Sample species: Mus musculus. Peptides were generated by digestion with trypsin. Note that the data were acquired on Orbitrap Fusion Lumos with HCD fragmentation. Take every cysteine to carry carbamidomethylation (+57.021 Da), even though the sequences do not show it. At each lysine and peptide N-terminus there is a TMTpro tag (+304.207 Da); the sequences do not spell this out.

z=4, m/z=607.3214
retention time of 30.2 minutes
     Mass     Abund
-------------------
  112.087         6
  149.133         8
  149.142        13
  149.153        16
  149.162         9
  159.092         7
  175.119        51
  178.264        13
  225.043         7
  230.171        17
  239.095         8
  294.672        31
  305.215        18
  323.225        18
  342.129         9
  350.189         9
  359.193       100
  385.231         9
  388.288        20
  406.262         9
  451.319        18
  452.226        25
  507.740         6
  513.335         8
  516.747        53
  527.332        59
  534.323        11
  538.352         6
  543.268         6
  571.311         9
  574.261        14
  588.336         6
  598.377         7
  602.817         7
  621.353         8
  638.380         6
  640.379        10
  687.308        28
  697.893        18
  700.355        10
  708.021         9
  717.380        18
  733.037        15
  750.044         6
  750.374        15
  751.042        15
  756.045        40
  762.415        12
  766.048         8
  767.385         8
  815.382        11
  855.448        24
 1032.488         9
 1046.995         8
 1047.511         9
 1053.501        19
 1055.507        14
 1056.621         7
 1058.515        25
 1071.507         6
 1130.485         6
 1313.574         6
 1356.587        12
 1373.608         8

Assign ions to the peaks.
359.193 → y5²⁺
527.332 → b4²⁺
516.747 → y8²⁺
175.119 → y1
294.672 → y4²⁺
687.308 → y11²⁺
452.226 → y7²⁺
855.448 → b10²⁺
697.893 → b7²⁺
717.380 → y5
305.215 → whole tag
574.261 → y9²⁺
1356.587 → y11-NH3
762.415 → b8²⁺
815.382 → y6-NH3
534.323 → b2
640.379 → b6²⁺
700.355 → y5-NH3
385.231 → y3-NH3
406.262 → b1
342.129 → int. PED
1032.488 → y8
571.311 → y4-NH3
350.189 → y5-H2O²⁺
621.353 → b3
1373.608 → y11
602.817 → p-H2O⁴⁺
159.092 → W immonium
1130.485 → y9-NH3
588.336 → y4
112.087 → R-NH3 immonium
507.740 → y8-H2O²⁺
543.268 → int. EWAR

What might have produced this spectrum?
TQSKPEDEADEWARR
P(correct): 0.99

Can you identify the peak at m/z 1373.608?
It is y11 at m/z 1373.608: the last 11 residues (PEDEADEWARR), charge 1+.